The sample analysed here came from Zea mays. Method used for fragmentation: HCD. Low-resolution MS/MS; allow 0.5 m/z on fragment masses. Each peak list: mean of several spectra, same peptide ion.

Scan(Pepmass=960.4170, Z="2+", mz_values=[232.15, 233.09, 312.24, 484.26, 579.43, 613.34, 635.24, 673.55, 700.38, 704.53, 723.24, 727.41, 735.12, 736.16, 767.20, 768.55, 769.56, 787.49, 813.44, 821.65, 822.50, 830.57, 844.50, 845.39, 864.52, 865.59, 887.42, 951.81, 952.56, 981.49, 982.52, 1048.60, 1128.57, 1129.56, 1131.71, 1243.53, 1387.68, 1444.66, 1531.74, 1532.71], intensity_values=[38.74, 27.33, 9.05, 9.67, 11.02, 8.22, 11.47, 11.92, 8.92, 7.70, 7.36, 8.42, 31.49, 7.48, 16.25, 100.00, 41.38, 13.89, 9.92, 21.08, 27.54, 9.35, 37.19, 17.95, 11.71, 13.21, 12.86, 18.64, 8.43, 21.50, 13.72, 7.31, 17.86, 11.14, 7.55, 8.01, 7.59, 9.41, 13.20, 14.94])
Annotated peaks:
| m/z | ion |
|---|---|
| 232.15 | y2 +GR |
| 484.26 | y4 +HD |
| 613.34 | y5 +E |
| 700.38 | y6 +S |
| 787.49 | y7 +S |
| 844.50 | y8 +G |
| 981.49 | y9 +H |
| 1128.57 | y10 +F |
| 1243.53 | y11 +D |
| 1387.68 | y13 +GS |
| 1444.66 | y14 +G |
| 723.24 | y14++ |
| 1531.74 | y15 +S |
| 830.57 | y16++ +Q |
| 821.65 | y16-H2O++ |
| 1048.60 | a10 |
| 951.81 | parent-H2O++ |
| 845.39 | y8 iso1 |
| 982.52 | y9 iso1 |
| 1129.56 | y10 iso1 |
| 1532.71 | y15 iso1 |
Sequences that fit:
* FIQSGGSDFHGSSEHDGR [very high, 99%]
Formula: C80H114N26O30
Intensity explained: 46%
Bonds covered: 13 of 17
Residues the ladder does not order: F1-I2, G6-S7, H15-D16, G17-R18